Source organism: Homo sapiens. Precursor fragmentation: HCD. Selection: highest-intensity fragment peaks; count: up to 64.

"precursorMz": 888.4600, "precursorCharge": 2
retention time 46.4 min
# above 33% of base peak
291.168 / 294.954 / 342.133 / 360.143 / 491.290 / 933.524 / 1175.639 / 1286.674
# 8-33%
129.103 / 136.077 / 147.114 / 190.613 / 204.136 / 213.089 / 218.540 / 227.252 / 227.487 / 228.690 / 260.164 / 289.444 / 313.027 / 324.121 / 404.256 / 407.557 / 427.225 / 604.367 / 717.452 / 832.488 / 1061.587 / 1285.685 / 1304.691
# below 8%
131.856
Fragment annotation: y1+ 147.114; y2+ 204.136; y3+ 291.168; y4+ 404.256; y5+ 491.290; y6+ 604.367; y7+ 717.452; y8+ 832.488; y9+ 933.524; y10+ 1061.587; y11+ 1175.639; b3+ 360.143; y1-H2O+ 129.103; y12-H2O+ 1285.685; y12-NH3+ 1286.674; b2-H2O+ 213.089; b3-H2O+ 342.133
Assignment: ETEIQNQTDLLSLSGK
P(correct): 0.99
Competing matches: none
Mods: none | Elemental formula: C74H126N20O30 | Error: +6.0 ppm | Protein: Isoleucine--tRNA ligase, cytoplasmic (IARS1, P41252) | Position in protein: 1135-1150 | Residues whose order the peaks leave open: E1-E3, I4-Q5